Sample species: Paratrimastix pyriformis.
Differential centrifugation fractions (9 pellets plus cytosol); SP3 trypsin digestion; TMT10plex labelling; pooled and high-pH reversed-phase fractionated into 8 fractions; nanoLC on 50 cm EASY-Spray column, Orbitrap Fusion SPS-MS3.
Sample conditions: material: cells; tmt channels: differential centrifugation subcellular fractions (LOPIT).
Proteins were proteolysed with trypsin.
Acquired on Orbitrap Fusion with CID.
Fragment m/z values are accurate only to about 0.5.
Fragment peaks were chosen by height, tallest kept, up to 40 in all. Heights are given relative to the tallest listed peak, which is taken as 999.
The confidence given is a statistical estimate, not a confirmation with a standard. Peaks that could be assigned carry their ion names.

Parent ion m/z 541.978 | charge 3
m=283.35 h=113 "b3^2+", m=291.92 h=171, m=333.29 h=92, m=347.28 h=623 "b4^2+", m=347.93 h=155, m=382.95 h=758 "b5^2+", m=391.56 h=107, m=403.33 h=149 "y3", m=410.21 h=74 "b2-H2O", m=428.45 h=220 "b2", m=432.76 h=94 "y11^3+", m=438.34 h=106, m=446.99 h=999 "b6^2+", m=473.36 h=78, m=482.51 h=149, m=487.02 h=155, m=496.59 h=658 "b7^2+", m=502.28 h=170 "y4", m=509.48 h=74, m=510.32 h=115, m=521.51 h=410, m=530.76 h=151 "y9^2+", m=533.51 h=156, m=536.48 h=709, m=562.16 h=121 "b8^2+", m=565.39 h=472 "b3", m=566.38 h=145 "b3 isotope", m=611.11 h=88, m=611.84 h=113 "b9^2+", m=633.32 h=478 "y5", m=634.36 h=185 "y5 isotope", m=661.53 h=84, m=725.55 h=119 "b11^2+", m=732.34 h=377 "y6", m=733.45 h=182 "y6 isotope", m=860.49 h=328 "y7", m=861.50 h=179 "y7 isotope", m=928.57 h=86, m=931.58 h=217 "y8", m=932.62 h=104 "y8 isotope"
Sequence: [TMT6plex]-VVHQAQVMVVER
Conf.: 99%
Calculated mass: 1622.9129 Da | Cleavages seen: 10 of 11 | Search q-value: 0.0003 | Organism: Paratrimastix pyriformis | Residues the ladder does not order: V10-E11